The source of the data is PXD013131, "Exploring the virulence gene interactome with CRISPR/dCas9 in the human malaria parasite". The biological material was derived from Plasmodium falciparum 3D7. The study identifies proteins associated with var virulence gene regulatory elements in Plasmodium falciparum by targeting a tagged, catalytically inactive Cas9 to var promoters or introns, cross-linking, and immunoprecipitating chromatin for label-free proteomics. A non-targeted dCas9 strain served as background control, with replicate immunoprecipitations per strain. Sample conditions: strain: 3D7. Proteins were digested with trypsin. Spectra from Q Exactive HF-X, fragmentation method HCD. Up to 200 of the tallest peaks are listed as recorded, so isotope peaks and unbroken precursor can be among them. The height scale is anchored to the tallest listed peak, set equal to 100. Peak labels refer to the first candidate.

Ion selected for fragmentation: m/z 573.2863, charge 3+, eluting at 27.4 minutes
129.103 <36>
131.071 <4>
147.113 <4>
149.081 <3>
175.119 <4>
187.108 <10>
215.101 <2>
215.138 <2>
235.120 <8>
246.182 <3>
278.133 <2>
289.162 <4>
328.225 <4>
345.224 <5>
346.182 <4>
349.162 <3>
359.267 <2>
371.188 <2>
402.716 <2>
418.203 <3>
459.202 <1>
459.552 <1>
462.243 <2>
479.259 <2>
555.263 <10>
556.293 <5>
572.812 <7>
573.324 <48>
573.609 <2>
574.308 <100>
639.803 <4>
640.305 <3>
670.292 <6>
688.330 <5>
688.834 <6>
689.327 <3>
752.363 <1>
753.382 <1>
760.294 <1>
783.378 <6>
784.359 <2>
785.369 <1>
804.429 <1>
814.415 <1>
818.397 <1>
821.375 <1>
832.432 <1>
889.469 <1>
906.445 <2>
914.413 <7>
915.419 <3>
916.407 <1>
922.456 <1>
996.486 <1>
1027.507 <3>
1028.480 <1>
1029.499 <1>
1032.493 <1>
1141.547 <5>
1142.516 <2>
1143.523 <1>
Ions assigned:
y_1	175.119
y_2	289.162
y_3	418.203
y_4	555.263
y_4++	278.133
y_5	670.292
y_6	783.378
y_7	914.413
y_8	1027.507
y_9	1141.547
y_10++	639.803
y_11++	688.330
y_12++	752.363
b_2	215.101
b_6++	346.182
b_7	804.429
b_7++	402.716
a_2	187.108
int. PH	235.120
int. PHN	349.162
int. PHNI	462.243
y_10++ isotope	640.305
y_11++ isotope	688.834
y_7 isotope	915.419
Proposed peptide: DVKPHNIMIDHENR
P(correct): 99%
Modified residues: none; Molecular formula: C72H116N24O23S; Theoretical neutral mass: 1716.8366 Da; Error: +0.3 ppm; Taxon: Plasmodium falciparum; Measured neutral mass: 1716.837 Da; Order not shown by the fragments: D1-V2